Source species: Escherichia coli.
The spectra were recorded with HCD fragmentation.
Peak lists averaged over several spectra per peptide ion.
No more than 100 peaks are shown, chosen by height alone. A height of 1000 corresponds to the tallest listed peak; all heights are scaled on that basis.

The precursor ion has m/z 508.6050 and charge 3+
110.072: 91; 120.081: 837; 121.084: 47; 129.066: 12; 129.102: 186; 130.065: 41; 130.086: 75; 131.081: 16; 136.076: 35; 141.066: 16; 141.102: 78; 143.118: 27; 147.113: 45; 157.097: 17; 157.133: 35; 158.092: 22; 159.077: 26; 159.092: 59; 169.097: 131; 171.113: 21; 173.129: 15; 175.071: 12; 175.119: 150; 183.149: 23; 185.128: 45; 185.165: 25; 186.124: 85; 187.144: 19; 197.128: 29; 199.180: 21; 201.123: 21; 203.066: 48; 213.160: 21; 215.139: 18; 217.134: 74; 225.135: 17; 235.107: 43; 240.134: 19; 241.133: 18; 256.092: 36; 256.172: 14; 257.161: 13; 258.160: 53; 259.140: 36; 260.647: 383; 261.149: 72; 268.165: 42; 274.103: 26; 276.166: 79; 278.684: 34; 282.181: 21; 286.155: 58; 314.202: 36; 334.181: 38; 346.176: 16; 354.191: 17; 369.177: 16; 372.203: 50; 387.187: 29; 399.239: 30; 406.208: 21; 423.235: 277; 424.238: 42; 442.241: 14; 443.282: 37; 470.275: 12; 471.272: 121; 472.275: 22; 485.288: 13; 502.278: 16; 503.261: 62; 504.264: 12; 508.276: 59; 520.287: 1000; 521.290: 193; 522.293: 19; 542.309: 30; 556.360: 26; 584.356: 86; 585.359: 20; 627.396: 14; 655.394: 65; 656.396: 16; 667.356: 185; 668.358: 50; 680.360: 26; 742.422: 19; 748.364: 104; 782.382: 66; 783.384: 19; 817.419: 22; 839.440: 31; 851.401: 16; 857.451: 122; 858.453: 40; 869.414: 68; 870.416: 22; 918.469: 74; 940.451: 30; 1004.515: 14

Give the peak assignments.
175.119 -> y(1) +R; 276.166 -> y(2) +T; 423.235 -> y(3) +F; 520.287 -> y(4) +P; 260.647 -> y(4)^2; 667.356 -> y(5) +F; 334.181 -> y(5)^2; 782.382 -> y(6) +D; 869.414 -> y(7) +S; 940.451 -> y(8) +A; 186.124 -> b(2) +GK; 372.203 -> b(3) +W; 471.272 -> b(4) +V; 584.356 -> b(5) +L; 655.394 -> b(6) +A; 742.422 -> b(7) +S; 857.451 -> b(8) +D; 1004.515 -> b(9) +F; 158.092 -> y(1)-NH3; 258.160 -> y(2)-H2O; 259.140 -> y(2)-NH3; 406.208 -> y(3)-NH3; 502.278 -> y(4)-H2O; 503.261 -> y(4)-NH3; 851.401 -> y(7)-H2O; 169.097 -> b(2)-NH3; 354.191 -> b(3)-H2O; 839.440 -> b(8)-H2O; 443.282 -> a(4); 556.360 -> a(5); 627.396 -> a(6); 131.081 -> int AS-CO; 141.066 -> int AS-H2O; 157.133 -> int LA-CO; 159.077 -> int AS; 175.071 -> int SD-CO; 185.128 -> int LA; 185.165 -> int VL-CO; 203.066 -> int SD; 213.160 -> int VL; 256.092 -> int ASD-H2O; 274.103 -> int ASD; 286.155 -> int WV; 346.176 -> int PFT; 387.187 -> int LASD; 399.239 -> int WVL; 470.275 -> int WVLA; 120.081 -> immonium F; 159.092 -> immonium W; 121.084 -> immonium F M+1; 261.149 -> y(4)^2 M+1; 424.238 -> y(3) M+1; 472.275 -> b(4) M+1; 504.264 -> y(4)-NH3 M+1; 521.290 -> y(4) M+1; 522.293 -> y(4) M+2; 585.359 -> b(5) M+1; 656.396 -> b(6) M+1; 668.358 -> y(5) M+1; 783.384 -> y(6) M+1; 858.453 -> b(8) M+1; 870.416 -> y(7) M+1

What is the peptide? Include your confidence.
  GKWVLASDFPFTR (confident, 99%)